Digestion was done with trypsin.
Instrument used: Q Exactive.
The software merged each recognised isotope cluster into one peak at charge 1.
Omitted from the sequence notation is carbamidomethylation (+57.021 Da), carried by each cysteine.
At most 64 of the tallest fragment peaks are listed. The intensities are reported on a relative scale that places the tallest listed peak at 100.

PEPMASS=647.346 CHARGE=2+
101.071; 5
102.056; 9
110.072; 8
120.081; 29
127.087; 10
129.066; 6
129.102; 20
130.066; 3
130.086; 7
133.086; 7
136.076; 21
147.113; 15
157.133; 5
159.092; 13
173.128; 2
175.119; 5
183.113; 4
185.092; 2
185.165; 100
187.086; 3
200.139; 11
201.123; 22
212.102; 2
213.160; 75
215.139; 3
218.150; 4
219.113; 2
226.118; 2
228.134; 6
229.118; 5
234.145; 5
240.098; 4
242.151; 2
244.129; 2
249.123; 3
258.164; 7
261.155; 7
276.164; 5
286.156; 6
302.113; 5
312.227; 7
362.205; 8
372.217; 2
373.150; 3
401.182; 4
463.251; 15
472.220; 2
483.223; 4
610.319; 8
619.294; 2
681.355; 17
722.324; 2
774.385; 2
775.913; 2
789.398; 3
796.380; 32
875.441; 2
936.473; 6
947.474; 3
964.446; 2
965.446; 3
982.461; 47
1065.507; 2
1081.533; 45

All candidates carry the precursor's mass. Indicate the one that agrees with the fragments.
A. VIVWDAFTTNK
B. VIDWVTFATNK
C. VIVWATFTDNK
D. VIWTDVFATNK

A, i.e. VIVWDAFTTNK.

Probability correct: 0.99
Ions assigned:
immonium F	120.081
y_1-H2O	129.102
y_1-NH3	130.086
y_1	147.113
immonium W	159.092
a_2	185.165
b_2	213.160
int. AF	219.113
y_2-NH3	244.129
int. FT	249.123
y_2	261.155
int. VW	286.156
int. WD	302.113
b_3	312.227
y_3	362.205
int. WDA	373.150
int. VWD	401.182
y_4	463.251
int. VWDA	472.220
y_8-NH3++	483.223
y_5	610.319
y_6	681.355
y_7	796.380
y_8-H2O	964.446
y_8-H2O iso1	965.446
y_8	982.461
y_9	1081.533